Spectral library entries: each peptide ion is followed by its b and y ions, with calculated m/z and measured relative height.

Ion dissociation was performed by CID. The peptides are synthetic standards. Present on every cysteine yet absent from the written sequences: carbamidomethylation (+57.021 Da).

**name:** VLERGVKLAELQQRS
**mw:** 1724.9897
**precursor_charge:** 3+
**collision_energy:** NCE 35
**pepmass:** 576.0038
Peak m/z,abundance,Annotation
213.160,60,b_2
259.638,10,y_4++
262.151,60,y_2
278.166,20,b_5++
316.180,30,y_5++
327.700,10,b_6++
342.202,20,b_3
380.701,20,y_6++
390.210,290,y_3
391.748,80,b_7++
416.220,20,y_7++
448.290,999,b_8++
472.762,70,y_8++
483.808,290,b_9++
498.303,120,b_4
518.268,829,y_4
536.809,90,y_9++
548.330,290,b_10++
555.325,200,b_5
604.872,140,b_11++
614.854,70,y_11++
631.352,989,y_5
654.393,629,b_6
668.901,60,b_12++
692.905,100,y_12++
732.930,70,b_13++
757.426,280,y_13++
760.395,829,y_6
782.488,599,b_7
810.981,30,b_14++
813.968,140,y_14++
831.432,969,y_7
895.572,120,b_8
944.516,210,y_8
966.609,40,b_9
1095.652,20,b_10
$$$$

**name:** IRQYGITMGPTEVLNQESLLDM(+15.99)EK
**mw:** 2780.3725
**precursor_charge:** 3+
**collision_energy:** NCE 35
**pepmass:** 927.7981
Peak m/z,abundance,Annotation
423.191,187,y_3
426.213,62,y_7++
538.218,687,y_4
554.763,125,y_9++
609.819,62,b_11++
611.785,125,y_10++
618.336,125,b_5
651.302,624,y_5
668.327,250,y_11++
674.340,187,b_12++
717.861,125,y_12++
723.874,375,b_13++
731.420,500,b_6
764.386,312,y_6
780.416,500,b_14++
782.382,125,y_13++
832.468,250,b_7
837.438,437,b_15++
851.418,812,y_7
881.432,312,y_15++
901.467,812,b_16++
909.943,999,y_16++
963.508,500,b_8
965.988,624,b_17++
975.463,125,y_17++
980.461,500,y_8
1009.504,250,b_18++
1020.530,250,b_9
1025.987,187,y_18++
1066.046,437,b_19++
1082.529,62,y_19++
1108.519,375,y_9
1111.040,187,y_20++
1117.582,62,b_10
1122.588,624,b_20++
1180.102,312,b_21++
1192.572,62,y_21++
1222.562,624,y_10
1253.620,125,b_22++
1318.141,187,b_23++
1335.646,312,y_11
1347.673,62,b_12
1434.714,125,y_12
1446.741,125,b_13
1559.825,62,b_14
$$$$

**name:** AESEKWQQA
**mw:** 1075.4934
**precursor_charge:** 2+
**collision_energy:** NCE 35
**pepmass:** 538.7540
Peak m/z,abundance,Annotation
201.087,387,b_2
218.114,235,y_2
288.119,51,b_3
346.172,71,y_3
417.162,133,b_4
430.201,163,b_7++
438.714,367,y_7++
494.230,907,b_8++
503.235,61,y_8++
532.251,82,y_4
545.257,51,b_5
660.346,153,y_5
731.336,122,b_6
789.389,82,y_6
859.394,999,b_7
876.421,673,y_7
$$$$

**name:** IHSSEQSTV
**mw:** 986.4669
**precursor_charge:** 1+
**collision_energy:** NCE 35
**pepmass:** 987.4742
Peak m/z,abundance,Annotation
338.182,80,b_3
425.214,20,b_4
434.225,30,y_4
554.257,430,b_5
563.267,30,y_5
650.299,70,y_6
682.315,999,b_6
737.331,160,y_7
769.348,619,b_7
870.395,919,b_8
874.390,260,y_8
$$$$

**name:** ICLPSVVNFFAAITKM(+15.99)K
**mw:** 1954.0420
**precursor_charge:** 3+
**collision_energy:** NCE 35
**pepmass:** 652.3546
Peak m/z,abundance,Annotation
274.122,90,b_2
387.206,60,b_3
643.352,40,y_11++
736.403,20,y_13++
784.929,999,y_14++
841.471,749,y_15++
921.486,120,y_16++
$$$$

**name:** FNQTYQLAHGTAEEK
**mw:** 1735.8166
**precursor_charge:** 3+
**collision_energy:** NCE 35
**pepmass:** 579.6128
Peak m/z,abundance,Annotation
262.119,150,b_2
276.155,80,y_2
386.185,60,y_7++
390.177,40,b_3
421.704,40,y_8++
478.246,90,y_9++
491.225,30,b_4
542.275,70,y_10++
552.267,10,b_9++
623.807,240,y_11++
634.304,40,y_6
674.331,370,y_12++
731.341,50,b_13++
738.360,999,y_13++
771.363,40,y_7
782.347,10,b_6
795.863,210,b_14++
842.400,30,y_8
955.484,10,y_9
$$$$